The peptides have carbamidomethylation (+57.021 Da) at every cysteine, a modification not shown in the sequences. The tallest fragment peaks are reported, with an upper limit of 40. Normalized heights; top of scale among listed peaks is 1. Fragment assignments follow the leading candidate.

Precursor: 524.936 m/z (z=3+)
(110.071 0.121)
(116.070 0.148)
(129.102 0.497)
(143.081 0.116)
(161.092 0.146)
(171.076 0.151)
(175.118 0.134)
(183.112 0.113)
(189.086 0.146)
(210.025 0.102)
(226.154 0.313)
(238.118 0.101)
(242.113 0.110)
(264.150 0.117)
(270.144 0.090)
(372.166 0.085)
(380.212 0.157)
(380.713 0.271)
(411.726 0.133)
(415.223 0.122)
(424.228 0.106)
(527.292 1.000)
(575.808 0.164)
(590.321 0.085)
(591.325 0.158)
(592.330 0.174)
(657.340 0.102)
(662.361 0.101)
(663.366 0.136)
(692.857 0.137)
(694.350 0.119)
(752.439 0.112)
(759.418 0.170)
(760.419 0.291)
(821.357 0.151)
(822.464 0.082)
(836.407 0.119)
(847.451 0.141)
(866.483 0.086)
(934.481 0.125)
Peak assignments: y1 at 175.118, y5 at 527.292, y5++ at 264.150, y7 at 752.439, y8 at 866.483, y10++ at 575.808, y11++ at 657.340, y12++ at 692.857, b2 at 189.086, b7 at 821.357, b2-H2O at 171.076, b3-H2O at 242.113, a2 at 161.092, internal AYH at 372.166, H immonium at 110.071
Potential peptides:
#1 STAYHFNPKPASPR - 0.99
Mods: none
Monoisotopic mass: 1571.7845 Da
Intensity explained: 41%
Backbone bonds with an ion: 7 of 13
Measured neutral mass: 1571.786 Da
Order not fixed by the main ion series: S1-T2, H5-F6, P8-K9, P10-P13

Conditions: The study covers Homo sapiens and Mus musculus. The sample was digested using trypsin. The mass spectrometer used for acquisition was Q Exactive.